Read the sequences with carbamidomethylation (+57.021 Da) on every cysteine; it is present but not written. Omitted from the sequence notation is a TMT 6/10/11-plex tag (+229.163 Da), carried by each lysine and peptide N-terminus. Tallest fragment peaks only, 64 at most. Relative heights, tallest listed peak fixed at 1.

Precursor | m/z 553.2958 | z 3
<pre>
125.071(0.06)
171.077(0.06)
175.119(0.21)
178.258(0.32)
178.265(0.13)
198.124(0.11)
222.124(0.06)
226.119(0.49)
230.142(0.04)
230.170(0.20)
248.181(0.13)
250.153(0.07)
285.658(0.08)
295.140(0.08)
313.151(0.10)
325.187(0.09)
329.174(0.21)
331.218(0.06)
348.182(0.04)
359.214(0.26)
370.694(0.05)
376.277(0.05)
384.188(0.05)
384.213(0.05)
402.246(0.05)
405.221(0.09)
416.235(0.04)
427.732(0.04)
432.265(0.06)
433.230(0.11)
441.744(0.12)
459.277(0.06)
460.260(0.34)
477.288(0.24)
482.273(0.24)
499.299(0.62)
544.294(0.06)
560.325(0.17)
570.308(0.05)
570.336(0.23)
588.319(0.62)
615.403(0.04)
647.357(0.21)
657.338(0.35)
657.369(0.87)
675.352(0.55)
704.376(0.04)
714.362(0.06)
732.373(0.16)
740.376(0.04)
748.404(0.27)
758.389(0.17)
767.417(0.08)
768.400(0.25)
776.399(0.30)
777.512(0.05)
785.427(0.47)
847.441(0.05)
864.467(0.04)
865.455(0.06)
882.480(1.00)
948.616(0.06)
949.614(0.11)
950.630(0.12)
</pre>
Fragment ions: 175.119 -> y1 +R, 402.246 -> y3 +QV, 499.299 -> y4 +P, 250.153 -> y4(2+), 570.336 -> y5 +A, 657.369 -> y6 +S, 785.427 -> y7 +Q, 882.480 -> y8 +P, 441.744 -> y8(2+), 359.214 -> b1 +E, 460.260 -> b2 +T, 588.319 -> b3 +Q, 675.352 -> b4 +S, 776.399 -> b5 +T, 482.273 -> y4-NH3, 767.417 -> y7-H2O, 768.400 -> y7-NH3, 384.213 -> y7-H2O(2+), 864.467 -> y8-H2O, 865.455 -> y8-NH3, 433.230 -> y8-NH3(2+), 570.308 -> b3-H2O, 657.338 -> b4-H2O, 758.389 -> b5-H2O, 331.218 -> a1, 432.265 -> a2, 560.325 -> a3, 647.357 -> a4, 748.404 -> a5, 198.124 -> internal PQ-CO, 226.119 -> internal PQ, 295.140 -> internal PQS-H2O, 313.151 -> internal PQS, 325.187 -> internal PQV, 384.188 -> internal PQSA, 230.170 -> cleaved tag
Possible identities:
* ETQSTPQSAPQVR, confident, 99%
PTMs: only the fixed ones
Theoretical neutral mass: 1656.8634 Da
Precursor error: +1.3 ppm
Intensity explained: 78%
Bonds covered: 11 of 12
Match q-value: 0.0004
Stretches of unproven order: Q11-V12

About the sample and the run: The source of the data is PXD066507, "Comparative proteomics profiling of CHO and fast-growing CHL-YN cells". The sample is from Cricetulus griseus. Conditions of this sample: tmt channels: CHO-K1-IgG cells, CHL-YN-IgG cells, lung tissue (triplicates); fraction: 23. The peptides come from proteins digested with trypsin. Acquisition details: instrument Orbitrap Fusion Lumos, fragmentation HCD.